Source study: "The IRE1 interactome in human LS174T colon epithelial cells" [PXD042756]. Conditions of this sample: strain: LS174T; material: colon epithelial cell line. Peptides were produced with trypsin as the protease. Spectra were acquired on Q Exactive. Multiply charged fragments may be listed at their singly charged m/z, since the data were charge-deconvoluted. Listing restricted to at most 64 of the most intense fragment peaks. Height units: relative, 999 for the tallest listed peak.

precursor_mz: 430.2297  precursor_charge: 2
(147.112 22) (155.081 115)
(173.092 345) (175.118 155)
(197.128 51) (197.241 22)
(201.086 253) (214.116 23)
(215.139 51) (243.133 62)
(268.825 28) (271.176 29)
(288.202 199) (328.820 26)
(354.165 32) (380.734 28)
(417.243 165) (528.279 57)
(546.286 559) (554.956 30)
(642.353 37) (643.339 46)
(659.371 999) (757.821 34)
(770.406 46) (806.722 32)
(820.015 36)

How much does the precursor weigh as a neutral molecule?
It is 858.445 Da, since (m/z − 1.00728) × 2 gives that value.

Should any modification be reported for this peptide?
No.

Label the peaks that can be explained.
173.092 = a2; 175.118 = y1; 201.086 = b2; 215.139 = EL-CO internal; 243.133 = EL internal; 271.176 = y2-NH3; 288.202 = y2; 417.243 = y3; 528.279 = y4-H2O; 546.286 = y4; 659.371 = y5; 770.406 = y6-H2O

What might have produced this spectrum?
1. AELEELR (confidence 90%)
2. AEIEELR (confidence 10%)
The I/L forms fit the peaks equally well.

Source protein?
Myosin-6 (MYH6, P13533), residues 1685 to 1691 (other genes whose proteins hold it: 6).

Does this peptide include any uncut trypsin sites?
None were missed.

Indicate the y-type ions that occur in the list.
y1, y2, y3, y4 and y5.

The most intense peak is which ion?
The ion observed at m/z 659.371 is y5. It represents the last 5 residues (LEELR), charge 1+.